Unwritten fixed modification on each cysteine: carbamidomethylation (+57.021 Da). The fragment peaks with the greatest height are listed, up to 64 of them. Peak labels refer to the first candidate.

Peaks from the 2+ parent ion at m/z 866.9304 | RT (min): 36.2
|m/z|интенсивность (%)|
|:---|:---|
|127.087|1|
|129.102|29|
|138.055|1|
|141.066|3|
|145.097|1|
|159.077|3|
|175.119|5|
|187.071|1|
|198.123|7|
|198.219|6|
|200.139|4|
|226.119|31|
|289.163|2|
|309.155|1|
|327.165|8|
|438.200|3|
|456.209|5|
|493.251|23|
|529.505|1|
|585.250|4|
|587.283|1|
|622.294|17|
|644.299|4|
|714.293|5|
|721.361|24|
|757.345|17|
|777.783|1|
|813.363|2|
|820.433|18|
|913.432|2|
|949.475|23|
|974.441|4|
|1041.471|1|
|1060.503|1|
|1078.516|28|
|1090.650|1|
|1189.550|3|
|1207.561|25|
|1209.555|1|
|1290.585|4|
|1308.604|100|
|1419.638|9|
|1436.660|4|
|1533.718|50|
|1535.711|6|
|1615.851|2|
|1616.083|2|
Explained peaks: internal EG-CO 159.08, y1 175.12, internal EG 187.07, internal PQ-CO 198.12, b2 200.14, internal PQ 226.12, y2 289.16, internal PQT-H2O 309.16, internal PQT 327.17, internal PQTE 456.21, y4 493.25, internal PQTEE 585.25, y5 622.29, internal PQTEEE 714.29, y6 721.36, y7 820.43, b8 913.43, y8 949.48, y9-H2O 1060.50, y9 1078.52, y10-H2O 1189.55, y10 1207.56, y11-H2O 1290.59, y11 1308.60, y12-NH3 1419.64, y12 1436.66, y13 1533.72
Best candidate: AKPQTEEEVVEGFNR
Probability: 99%
Molecular formula: C74H117N21O27
Explained intensity: 82%
Bond coverage: 12 of 14
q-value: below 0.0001
Protein: Putative prefoldin subunit 2 (G4VFN5)
Species: Schistosoma mansoni
Residues whose order the peaks leave open: A1-K2, G12-F13

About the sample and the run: In terms of species, the sample is from Schistosoma mansoni. Sample details: material: esophageal fragment; time: adult, 45 days after mouse infection. Peptides were generated by digestion with trypsin.